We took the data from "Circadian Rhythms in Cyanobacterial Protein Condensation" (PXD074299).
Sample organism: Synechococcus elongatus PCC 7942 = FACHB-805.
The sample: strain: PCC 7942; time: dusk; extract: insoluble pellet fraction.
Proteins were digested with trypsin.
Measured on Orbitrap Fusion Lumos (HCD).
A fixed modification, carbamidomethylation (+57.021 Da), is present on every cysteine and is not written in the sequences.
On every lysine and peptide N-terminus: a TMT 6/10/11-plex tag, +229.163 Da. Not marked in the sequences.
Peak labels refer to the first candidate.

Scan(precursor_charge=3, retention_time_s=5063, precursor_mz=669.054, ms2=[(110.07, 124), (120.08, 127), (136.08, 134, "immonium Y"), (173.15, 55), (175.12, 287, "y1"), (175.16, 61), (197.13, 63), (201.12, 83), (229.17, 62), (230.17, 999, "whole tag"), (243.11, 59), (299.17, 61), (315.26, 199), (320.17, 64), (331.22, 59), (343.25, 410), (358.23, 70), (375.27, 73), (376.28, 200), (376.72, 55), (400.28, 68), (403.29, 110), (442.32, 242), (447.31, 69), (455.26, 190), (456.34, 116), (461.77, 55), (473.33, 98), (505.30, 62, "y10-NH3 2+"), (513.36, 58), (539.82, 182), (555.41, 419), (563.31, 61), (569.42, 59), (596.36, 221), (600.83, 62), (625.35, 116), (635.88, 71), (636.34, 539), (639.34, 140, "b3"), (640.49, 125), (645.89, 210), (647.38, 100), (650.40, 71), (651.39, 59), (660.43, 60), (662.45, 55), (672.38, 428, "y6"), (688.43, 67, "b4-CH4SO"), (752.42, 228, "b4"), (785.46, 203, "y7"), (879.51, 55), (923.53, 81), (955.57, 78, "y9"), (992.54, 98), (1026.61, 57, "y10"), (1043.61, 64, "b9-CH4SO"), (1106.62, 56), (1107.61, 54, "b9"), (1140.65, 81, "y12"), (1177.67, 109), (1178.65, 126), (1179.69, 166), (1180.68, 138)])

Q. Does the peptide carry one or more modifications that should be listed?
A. Yes, this peptide carries oxidation on M1.

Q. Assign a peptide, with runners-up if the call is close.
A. M(+15.99)YVLIGGAGLIGQQLAR
Estimated confidence: very strong, 99%

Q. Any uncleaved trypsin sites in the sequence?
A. No site was missed.

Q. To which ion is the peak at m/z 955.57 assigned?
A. m/z 955.57 is labelled y9, which refers to the last 9 residues (GLIGQQLAR), charge 1+.

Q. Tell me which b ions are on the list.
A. b3, b4 and b9.